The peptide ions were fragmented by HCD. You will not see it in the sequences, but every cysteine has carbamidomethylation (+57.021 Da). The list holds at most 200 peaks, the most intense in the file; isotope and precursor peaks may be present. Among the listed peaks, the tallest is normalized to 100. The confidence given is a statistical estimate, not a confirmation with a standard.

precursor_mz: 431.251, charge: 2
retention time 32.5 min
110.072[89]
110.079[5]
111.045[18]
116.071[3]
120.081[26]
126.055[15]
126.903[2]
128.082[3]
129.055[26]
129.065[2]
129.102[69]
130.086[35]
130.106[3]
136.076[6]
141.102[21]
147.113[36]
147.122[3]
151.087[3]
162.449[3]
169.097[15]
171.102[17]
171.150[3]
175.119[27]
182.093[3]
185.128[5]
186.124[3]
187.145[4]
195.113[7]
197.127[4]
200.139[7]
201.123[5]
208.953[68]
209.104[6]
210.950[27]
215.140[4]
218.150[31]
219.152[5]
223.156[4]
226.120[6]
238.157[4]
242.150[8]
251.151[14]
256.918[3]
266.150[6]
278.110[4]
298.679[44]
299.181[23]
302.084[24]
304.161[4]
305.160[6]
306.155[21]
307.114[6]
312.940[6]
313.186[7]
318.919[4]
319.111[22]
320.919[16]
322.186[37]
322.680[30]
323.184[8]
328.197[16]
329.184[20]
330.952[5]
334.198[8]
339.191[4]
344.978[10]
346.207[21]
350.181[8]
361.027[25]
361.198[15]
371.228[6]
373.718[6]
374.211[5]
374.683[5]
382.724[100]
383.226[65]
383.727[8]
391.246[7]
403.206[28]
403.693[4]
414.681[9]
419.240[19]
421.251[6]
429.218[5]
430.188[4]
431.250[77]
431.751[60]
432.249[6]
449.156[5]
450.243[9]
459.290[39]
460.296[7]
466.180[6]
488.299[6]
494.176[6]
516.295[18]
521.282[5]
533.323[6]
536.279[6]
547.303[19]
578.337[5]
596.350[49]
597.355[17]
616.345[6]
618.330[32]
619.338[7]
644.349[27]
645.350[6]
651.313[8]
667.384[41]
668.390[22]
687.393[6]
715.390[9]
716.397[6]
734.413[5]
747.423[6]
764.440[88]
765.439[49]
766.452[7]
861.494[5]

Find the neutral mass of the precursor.
Using (m/z − 1.00728) × 2, the mass is 860.487 Da.

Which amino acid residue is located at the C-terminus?
Lysine, K.

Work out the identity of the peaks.
147.113 → y1 +K
218.150 → y2 +A
346.207 → y3 +Q
459.290 → y4 +L
596.350 → y5 +H
298.679 → y5^2
667.384 → y6 +A
334.198 → y6^2
764.440 → y7 +P
382.724 → y7^2
195.113 → b2 +PP
266.150 → b3 +A
403.206 → b4 +H
516.295 → b5 +L
644.349 → b6 +Q
322.680 → b6^2
715.390 → b7 +A
129.102 → y1-H2O
130.086 → y1-NH3
200.139 → y2-H2O
201.123 → y2-NH3
328.197 → y3-H2O
329.184 → y3-NH3
747.423 → y7-NH3
374.211 → y7-NH3^2
238.157 → a3
488.299 → a5
687.393 → a7
431.250 → parent^2
861.494 → parent
141.102 → int. PA-CO
169.097 → int. PA
209.104 → int. AH
223.156 → int. HL-CO
242.150 → int. LQ
251.151 → int. HL
306.155 → int. PAH
313.186 → int. LQA
322.186 → int. AHL
419.240 → int. PAHL
450.243 → int. AHLQ
110.072 → immonium H
130.106 → y1-H2O 13C
219.152 → y2 13C
299.181 → y5^2 13C
323.184 → b6^2 13C
383.226 → y7^2 13C
383.727 → y7^2 13C2
431.751 → parent^2 13C
432.249 → parent^2 13C2
460.296 → y4 13C
597.355 → y5 13C
645.350 → b6 13C
668.390 → y6 13C
716.397 → b7 13C
765.439 → y7 13C

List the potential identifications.
PPAHLQAK, probability 99%

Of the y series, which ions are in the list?
y1, y2, y3, y4, y5, y6 and y7.

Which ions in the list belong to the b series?
b2, b3, b4, b5, b6 and b7.